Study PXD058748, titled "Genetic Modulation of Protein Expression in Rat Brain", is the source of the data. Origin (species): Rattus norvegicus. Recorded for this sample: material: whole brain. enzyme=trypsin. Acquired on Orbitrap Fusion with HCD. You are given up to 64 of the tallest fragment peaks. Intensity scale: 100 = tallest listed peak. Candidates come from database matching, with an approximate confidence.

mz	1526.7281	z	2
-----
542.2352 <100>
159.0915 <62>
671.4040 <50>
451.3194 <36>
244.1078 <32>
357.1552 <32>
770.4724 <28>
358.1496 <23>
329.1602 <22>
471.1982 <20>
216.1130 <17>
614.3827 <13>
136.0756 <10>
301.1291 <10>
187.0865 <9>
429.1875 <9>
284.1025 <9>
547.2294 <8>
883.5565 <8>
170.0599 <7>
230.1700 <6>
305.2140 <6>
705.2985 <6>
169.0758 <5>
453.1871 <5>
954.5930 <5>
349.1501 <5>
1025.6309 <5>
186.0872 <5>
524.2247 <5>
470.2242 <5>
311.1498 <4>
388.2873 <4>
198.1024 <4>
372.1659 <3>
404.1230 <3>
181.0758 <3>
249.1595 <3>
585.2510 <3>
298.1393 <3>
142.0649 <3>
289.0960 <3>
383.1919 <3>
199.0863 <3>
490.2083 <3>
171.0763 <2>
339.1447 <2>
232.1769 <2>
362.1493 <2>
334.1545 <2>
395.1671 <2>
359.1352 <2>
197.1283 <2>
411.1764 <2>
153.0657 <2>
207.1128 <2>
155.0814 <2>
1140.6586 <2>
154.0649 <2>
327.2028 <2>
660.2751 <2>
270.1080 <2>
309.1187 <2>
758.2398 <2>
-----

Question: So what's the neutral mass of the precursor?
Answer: 3051.442 Da, i.e. (m/z − 1.00728) × 2.

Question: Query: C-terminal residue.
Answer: Lysine (K)

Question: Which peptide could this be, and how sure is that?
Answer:
1. (ac)-AGWNAYIDSLM(ox)ADGTC(cam)QDAAIVGYK(tmtpro) (99%)

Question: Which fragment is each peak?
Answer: 136.0756 imm(Y), 153.0657 b2-H2O+, 159.0915 imm(W), 171.0763 b2+, 186.0872 int(NA), 216.1130 int(GW-CO), 244.1078 int(GW), 289.0960 int(C(cam)Q), 301.1291 int(WN), 305.2140 cleaved tag, 329.1602 a3+, 339.1447 b3-H2O+, 349.1501 int(NAY), 357.1552 b3+, 358.1496 int(GWN), 372.1659 int(WNA), 404.1230 int(C(cam)QD), 429.1875 int(GWNA), 451.3194 y1+, 453.1871 b4-H2O+, 471.1982 b4+, 524.2247 b5-H2O+, 542.2352 b5+, 614.3827 y2+, 671.4040 y3+, 705.2985 b6+, 770.4724 y4+, 883.5565 y5+, 954.5930 y6+, 1025.6309 y7+, 1140.6586 y8+